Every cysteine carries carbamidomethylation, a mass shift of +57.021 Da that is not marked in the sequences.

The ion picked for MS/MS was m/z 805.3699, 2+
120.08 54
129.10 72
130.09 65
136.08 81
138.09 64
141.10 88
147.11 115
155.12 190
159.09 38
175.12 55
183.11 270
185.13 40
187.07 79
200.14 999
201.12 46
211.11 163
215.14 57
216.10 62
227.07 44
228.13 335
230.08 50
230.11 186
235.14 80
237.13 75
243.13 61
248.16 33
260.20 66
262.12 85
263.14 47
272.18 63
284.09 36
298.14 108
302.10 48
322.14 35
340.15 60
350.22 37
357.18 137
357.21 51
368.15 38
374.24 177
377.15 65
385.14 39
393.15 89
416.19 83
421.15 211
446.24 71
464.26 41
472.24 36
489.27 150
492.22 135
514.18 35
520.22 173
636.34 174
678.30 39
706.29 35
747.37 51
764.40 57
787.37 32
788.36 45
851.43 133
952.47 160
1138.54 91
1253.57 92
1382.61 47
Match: NLEDGETSQFDNLK (very strong)
Molecular formula: C67H104N18O28 | Monoisotopic mass: 1608.7267 Da | Error: -0.9 ppm | Matched intensity: 58% | Protein: Glutamate--tRNA ligase (gltX, P67021) | Protein's organism: Staphylococcus aureus | Precursor neutral mass: 1608.725 Da | Residues whose order the peaks leave open: N1-L2, G5-E6
Fragment matches: 120.08 (imm F) | 129.10 (y1-H2O) | 130.09 (y1-NH3) | 147.11 (y1) | 187.07 (int. GE) | 200.14 (a2) | 211.11 (b2-NH3) | 215.14 (int. LE-CO) | 216.10 (int. SQ) | 228.13 (b2) | 230.08 (int. DN) | 243.13 (int. LE) | 260.20 (y2) | 284.09 (int. EDG-H2O) | 302.10 (int. EDG) | 340.15 (b3-NH3) | 357.18 (b3) | 357.21 (y3-NH3) | 374.24 (y3) | 377.15 (int. FDN) | 472.24 (y4-NH3) | 489.27 (y4) | 636.34 (y5) | 747.37 (y6-NH3) | 764.40 (y6) | 851.43 (y7) | 952.47 (y8) | 1138.54 (y10) | 1253.57 (y11) | 1382.61 (y12)

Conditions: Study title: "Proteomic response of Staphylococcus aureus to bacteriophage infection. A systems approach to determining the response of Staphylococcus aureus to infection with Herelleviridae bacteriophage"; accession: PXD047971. Sample origin: Staphylococcus aureus. Conditions of this sample: strain: SA191REV (sequence type 239); material: cells; medium: LB. The sample was digested using trypsin. Spectrometer: Q Exactive HF.